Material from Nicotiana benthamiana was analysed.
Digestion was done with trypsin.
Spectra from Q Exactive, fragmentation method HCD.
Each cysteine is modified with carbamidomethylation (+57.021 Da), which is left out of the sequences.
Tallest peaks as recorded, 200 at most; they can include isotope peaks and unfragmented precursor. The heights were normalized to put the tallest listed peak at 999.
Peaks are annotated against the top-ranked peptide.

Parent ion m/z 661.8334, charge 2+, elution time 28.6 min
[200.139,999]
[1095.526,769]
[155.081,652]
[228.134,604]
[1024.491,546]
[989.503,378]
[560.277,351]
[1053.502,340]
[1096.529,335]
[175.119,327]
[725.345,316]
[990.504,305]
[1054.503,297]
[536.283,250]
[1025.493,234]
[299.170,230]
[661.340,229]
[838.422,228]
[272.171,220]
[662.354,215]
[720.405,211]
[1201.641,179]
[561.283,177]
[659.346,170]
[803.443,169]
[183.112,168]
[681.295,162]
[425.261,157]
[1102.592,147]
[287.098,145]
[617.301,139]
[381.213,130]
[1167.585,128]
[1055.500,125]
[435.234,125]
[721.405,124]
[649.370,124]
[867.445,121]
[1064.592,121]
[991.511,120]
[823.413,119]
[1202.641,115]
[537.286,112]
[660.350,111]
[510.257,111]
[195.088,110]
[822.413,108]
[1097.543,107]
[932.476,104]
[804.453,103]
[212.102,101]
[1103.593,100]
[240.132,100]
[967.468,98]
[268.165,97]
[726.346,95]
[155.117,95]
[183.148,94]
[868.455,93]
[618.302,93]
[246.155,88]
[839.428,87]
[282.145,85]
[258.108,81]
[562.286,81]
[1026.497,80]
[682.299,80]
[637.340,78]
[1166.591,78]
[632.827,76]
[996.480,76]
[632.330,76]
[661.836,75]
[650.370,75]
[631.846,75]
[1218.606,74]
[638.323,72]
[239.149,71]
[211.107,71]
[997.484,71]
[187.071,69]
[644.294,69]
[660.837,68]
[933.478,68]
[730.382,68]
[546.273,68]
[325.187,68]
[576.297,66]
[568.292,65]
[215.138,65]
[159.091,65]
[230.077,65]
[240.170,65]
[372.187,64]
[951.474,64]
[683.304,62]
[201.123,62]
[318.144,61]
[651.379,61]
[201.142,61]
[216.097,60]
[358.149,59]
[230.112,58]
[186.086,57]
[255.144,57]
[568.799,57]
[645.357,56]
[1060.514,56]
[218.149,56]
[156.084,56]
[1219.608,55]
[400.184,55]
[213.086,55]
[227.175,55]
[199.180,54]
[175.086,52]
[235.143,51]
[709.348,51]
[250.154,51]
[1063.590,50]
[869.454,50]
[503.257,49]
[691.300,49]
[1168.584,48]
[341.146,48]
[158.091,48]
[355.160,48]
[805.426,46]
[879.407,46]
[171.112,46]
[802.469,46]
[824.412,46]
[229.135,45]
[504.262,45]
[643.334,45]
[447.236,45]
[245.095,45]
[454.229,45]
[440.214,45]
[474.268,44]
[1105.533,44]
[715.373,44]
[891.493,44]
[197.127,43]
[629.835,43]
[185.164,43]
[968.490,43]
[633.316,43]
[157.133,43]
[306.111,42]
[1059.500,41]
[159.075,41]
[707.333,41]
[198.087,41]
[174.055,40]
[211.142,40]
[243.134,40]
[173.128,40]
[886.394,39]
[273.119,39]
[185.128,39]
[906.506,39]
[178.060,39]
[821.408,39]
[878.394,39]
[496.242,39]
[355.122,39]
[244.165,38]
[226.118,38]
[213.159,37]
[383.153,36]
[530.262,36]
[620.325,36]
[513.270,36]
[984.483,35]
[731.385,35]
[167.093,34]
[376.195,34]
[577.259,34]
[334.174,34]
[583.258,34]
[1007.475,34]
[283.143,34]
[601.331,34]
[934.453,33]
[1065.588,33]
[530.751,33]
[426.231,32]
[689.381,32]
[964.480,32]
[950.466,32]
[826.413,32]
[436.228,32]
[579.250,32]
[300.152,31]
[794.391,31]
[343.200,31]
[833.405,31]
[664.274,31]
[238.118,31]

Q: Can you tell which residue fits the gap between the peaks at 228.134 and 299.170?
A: They sit 71.036 apart, and that matches alanine (A) (residue mass 71.037).

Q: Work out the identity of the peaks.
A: 200.139 [a2]; 201.123 [y2-NH3]; 201.142 [a2 M+1]; 211.107 [b2-NH3]; 218.149 [y2]; 228.134 [b2]; 229.135 [b2 M+1]; 258.108 [internal-AGE]; 282.145 [b3-NH3]; 299.170 [b3]; 300.152 [internal-GEI]; 381.213 [y3]; 510.257 [y4]; 707.333 [y6-H2O]; 725.345 [y6]; 726.346 [y6 M+1]; 821.408 [y7-NH3]; 838.422 [y7]; 839.428 [y7 M+1]; 967.468 [y8]; 1007.475 [y9-NH3]; 1024.491 [y9]; 1025.493 [y9 M+1]; 1026.497 [y9 M+2]; 1095.526 [y10]; 1096.529 [y10 M+1]

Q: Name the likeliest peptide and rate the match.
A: NLAGEISQEYAK (confidence 0.99)

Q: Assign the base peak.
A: That peak, m/z 200.139, is a2: the first 2 residues (NL), charge 1+, minus CO.

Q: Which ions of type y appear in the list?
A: y2, y3, y4, y6, y7, y8, y9 and y10.

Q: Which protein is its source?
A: 26S proteasome non-ATPase regulatory subunit 2 homolog (LOC104242380, A0A1U7Y8Z4, Nicotiana sylvestris), residues 164 to 175; the same sequence is also encoded elsewhere (other genes: 2).

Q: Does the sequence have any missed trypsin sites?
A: There are none.